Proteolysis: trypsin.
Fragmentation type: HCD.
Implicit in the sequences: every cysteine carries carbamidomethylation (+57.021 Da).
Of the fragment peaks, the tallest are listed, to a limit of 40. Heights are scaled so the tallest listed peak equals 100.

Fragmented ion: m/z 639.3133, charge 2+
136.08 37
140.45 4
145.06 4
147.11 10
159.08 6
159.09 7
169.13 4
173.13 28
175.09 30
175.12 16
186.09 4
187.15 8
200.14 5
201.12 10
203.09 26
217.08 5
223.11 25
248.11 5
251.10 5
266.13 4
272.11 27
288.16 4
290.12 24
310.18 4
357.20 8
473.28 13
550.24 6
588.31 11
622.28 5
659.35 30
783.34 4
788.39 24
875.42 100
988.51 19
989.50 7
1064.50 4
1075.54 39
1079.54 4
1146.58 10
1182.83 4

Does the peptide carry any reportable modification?
Modifications to report: none.

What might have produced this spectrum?
MASISEADNAIR
Match confidence: 0.99

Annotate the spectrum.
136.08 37 ?
140.45 4 ?
145.06 4 ?
147.11 10 ?
159.08 6 AS internal
159.09 7 ?
169.13 4 ?
173.13 28 SI-CO internal
175.09 30 a2
175.12 16 y1
186.09 4 NA internal
187.15 8 ?
200.14 5 ?
201.12 10 SI internal
203.09 26 b2
217.08 5 SE internal
223.11 25 ?
248.11 5 ?
251.10 5 ?
266.13 4 ?
272.11 27 b3-H2O
288.16 4 SIS internal
290.12 24 b3
310.18 4 ?
357.20 8 ?
473.28 13 y4
550.24 6 ?
588.31 11 y5
622.28 5 ?
659.35 30 y6
783.34 4 ?
788.39 24 y7
875.42 100 y8
988.51 19 y9
989.50 7 ?
1064.50 4 ?
1075.54 39 y10
1079.54 4 ?
1146.58 10 y11
1182.83 4 ?

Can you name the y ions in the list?
y1, y4, y5, y6, y7, y8, y9, y10 and y11.